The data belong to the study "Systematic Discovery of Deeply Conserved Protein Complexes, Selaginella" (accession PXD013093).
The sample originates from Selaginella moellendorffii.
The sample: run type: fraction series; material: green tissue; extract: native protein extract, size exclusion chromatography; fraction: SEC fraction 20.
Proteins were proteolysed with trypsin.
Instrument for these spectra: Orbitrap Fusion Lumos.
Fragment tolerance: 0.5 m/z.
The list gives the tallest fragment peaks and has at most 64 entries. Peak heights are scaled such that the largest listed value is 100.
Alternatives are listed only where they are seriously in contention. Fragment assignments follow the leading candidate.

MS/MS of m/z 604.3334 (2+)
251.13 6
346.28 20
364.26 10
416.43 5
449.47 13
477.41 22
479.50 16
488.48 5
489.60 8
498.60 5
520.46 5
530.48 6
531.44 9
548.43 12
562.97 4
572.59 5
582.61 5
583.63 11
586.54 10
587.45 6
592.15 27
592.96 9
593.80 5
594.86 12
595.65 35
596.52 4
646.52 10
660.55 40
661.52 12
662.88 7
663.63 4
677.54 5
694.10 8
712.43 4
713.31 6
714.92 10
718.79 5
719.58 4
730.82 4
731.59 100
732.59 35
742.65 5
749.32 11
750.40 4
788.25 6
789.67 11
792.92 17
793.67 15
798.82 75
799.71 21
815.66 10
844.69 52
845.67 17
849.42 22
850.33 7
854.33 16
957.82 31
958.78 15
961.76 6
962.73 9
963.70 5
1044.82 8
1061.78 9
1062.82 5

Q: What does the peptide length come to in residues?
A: Residues: 11.

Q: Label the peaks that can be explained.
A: y4 (416.43) | y5 (531.44) | y6 (660.55) | y7 (731.59) | y8 (844.69) | y9 (957.82) | y9 2+ (479.50) | y10 (1044.82) | b2 (251.13) | b3 (364.26) | b4 (477.41) | b5 (548.43) | b6 (677.54) | b9 (962.73) | b10 (1061.78) | b3-H2O (346.28) | b5-H2O (530.48) | a4 (449.47) | a5 (520.46) | parent-H2O 2+ (595.65) | y6 M+1 (661.52) | y7 M+1 (732.59) | y8 M+1 (845.67) | y9 M+1 (958.78) | b9 M+1 (963.70) | b10 M+1 (1062.82)

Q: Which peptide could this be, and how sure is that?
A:
1) YSLLAEDGIVK, probability 99%

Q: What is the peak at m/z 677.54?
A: The peak at m/z 677.54 is b6: the first 6 residues (YSLLAE), charge 1+.

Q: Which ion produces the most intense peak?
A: Peak m/z 731.59 -> y7: the last 7 residues (AEDGIVK), charge 1+.

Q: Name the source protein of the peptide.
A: Glutaredoxin-dependent peroxiredoxin (SELMODRAFT_28066, D8R098), residues 129 to 139 (not unique: other genes encoding it, 1).

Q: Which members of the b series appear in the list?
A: b2, b3, b4, b5, b6, b9 and b10.